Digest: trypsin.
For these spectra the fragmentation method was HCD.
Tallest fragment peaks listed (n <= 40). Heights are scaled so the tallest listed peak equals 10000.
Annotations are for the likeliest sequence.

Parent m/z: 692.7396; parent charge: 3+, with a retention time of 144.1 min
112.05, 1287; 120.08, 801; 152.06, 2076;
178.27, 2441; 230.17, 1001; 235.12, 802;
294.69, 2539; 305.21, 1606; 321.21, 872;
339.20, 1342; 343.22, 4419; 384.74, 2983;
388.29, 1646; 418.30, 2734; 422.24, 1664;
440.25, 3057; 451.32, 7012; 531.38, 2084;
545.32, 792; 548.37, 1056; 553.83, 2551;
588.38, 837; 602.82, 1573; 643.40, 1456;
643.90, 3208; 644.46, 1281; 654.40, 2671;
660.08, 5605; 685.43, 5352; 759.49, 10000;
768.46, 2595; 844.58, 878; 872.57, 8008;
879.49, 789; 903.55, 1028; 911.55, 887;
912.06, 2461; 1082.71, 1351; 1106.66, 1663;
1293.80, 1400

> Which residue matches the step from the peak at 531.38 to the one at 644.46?
It works out to 113.08, which fits leucine or isoleucine (L/I) (residue mass 113.08).

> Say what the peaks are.
int. PH 235.12 | y2²⁺ 294.69 | intact tag 305.21 | int. PLQ 339.20 | y3²⁺ 343.22 | y4-H3PO4²⁺ 384.74 | b1 418.30 | y1 451.32 | b2 531.38 | y7-H3PO4²⁺ 553.83 | y2 588.38 | y7²⁺ 602.82 | b3 644.46 | precursor-H3PO4³⁺ 660.08 | y3 685.43 | b4 759.49 | y4-H3PO4 768.46 | a5 844.58 | b5 872.57 | b7 1082.71 | y7-H3PO4 1106.66 | b9-H3PO4 1293.80

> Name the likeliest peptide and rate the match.
(+304.21)-LLLDIPLQT(+79.97)PHK(+304.21)
Probability correct: 0.99

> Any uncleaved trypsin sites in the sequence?
No.

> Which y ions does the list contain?
y1, y2, y3 and y7.

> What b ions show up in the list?
b1, b2, b3, b4, b5 and b7.